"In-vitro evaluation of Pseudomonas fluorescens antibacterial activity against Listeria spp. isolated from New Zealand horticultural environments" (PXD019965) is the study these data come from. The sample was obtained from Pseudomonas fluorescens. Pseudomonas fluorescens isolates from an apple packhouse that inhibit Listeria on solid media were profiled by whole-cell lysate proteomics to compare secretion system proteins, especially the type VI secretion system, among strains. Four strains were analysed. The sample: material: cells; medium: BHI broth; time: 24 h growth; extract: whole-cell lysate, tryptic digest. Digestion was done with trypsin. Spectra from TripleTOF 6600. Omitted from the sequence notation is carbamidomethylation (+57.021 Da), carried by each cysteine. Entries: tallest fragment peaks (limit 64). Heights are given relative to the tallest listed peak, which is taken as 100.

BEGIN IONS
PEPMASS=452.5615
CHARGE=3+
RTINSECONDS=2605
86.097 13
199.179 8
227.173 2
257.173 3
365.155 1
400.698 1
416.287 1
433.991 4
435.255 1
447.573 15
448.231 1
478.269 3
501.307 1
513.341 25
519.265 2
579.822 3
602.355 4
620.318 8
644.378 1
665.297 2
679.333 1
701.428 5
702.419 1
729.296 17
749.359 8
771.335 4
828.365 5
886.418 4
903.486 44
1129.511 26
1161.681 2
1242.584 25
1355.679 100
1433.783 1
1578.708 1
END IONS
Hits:
  LLDQHETALCR (confident)
Mods: only the fixed ones; Calculated mass: 1354.6663 Da; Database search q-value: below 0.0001; Protein match: NAD(P)H dehydrogenase (Quinone) (PS683_03701, A0A5E6UR25); Organism: Pseudomonas fluorescens
Ion assignments:
1129.511 y9
1242.584 y10
86.097 L/I immonium
749.359 y6
199.179 a2
620.318 y5
886.418 y7
519.265 y4
227.173 b2
448.231 y3